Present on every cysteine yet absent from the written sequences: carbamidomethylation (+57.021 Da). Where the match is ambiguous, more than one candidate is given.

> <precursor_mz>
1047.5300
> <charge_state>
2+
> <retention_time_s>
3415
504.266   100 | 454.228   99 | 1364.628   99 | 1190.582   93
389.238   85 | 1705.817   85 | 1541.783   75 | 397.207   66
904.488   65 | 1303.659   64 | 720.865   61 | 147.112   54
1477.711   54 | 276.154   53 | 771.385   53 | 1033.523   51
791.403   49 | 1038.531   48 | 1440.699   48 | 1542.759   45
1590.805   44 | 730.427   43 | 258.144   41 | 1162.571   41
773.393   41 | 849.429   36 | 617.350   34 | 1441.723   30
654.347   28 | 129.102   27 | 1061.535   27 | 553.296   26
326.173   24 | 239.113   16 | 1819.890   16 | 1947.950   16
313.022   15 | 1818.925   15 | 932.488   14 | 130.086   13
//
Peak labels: 147.112 y1, 276.154 y2, 389.238 y3, 504.266 y4, 617.350 y5, 730.427 y6, 932.488 y8, 1061.535 y9, 1190.582 y10, 1303.659 y11, 720.865 y12++, 1541.783 y13, 771.385 y13++, 849.429 y15++, 326.173 b3, 397.207 b4, 454.228 b5, 553.296 b6, 654.347 b7, 791.403 b8, 904.488 b9, 1033.523 b10, 1162.571 b11, 1364.628 b13, 1477.711 b14, 1590.805 b15, 1705.817 b16, 1818.925 b17, 1947.950 b18, 129.102 y1-H2O, 130.086 y1-NH3, 258.144 y2-H2O, 773.393 b8-H2O, 1038.531 precursor-H2O++, 239.113 internal-TH
ID: (-17.03)-QTLAGVTHLEESDIIDLEK
Probability: 0.99
Formula: C91H148N22O34 | Calculated monoisotopic mass: 2093.0528 Da | Matched intensity: 92% | Cleavages seen: 15 of 18 | Species: Homo sapiens | Stretches of unproven order: Q1-L3, S12-D13

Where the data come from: The origin of the sample is Homo sapiens. These are HCD spectra.